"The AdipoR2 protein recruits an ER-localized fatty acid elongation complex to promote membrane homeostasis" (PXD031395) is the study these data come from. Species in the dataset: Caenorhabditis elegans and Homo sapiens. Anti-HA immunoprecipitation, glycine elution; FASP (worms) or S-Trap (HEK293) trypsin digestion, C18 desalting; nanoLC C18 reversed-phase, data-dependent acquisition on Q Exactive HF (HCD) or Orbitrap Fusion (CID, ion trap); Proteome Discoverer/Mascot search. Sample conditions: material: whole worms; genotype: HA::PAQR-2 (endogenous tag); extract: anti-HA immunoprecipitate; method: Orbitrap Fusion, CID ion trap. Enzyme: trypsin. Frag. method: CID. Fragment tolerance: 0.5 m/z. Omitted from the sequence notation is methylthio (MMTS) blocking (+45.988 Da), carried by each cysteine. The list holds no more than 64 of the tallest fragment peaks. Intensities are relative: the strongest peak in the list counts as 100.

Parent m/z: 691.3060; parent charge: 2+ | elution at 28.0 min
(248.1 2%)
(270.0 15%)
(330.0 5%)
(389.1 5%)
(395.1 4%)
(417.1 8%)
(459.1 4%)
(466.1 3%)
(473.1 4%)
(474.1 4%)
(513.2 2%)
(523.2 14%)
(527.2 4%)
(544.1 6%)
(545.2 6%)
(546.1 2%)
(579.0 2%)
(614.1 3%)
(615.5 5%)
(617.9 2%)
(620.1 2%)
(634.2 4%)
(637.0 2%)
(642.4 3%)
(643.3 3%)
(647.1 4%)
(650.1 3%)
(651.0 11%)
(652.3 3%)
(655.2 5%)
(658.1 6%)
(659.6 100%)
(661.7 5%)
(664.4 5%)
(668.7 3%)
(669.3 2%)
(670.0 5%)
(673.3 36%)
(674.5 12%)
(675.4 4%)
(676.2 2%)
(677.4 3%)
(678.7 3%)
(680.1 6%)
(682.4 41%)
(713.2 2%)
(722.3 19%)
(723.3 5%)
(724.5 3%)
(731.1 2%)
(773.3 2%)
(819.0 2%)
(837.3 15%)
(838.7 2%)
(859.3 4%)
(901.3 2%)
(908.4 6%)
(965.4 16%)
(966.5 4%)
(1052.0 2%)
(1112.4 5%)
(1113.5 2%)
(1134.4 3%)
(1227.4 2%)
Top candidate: PGDFGADAQGAM(ox)TK (high)
Mods: oxidation on M12; Molecular formula: C57H88N16O22S; Calculated mass: 1380.5980 Da; Share of listed intensity explained: 40%; Cleavages seen: 10 of 13; Protein's organism: Equus caballus; Measured neutral mass: 1380.597 Da; Order taken from the database: P1-G2, A8-Q9, T13-K14
Peak annotations:
248.1: y2
270.0: b3
389.1: a4
395.1: y3
417.1: b4
466.1: y4
523.2: y5
527.2: b6-H2O
545.2: b6
546.1: b6 iso1
682.4: p-H2O(2+)
713.2: b8-H2O
722.3: y7
723.3: y7 iso1
837.3: y8
859.3: b9
908.4: y9
965.4: y10
966.5: y10 iso1
1112.4: y11
1113.5: y11 iso1
1134.4: b12
1227.4: y12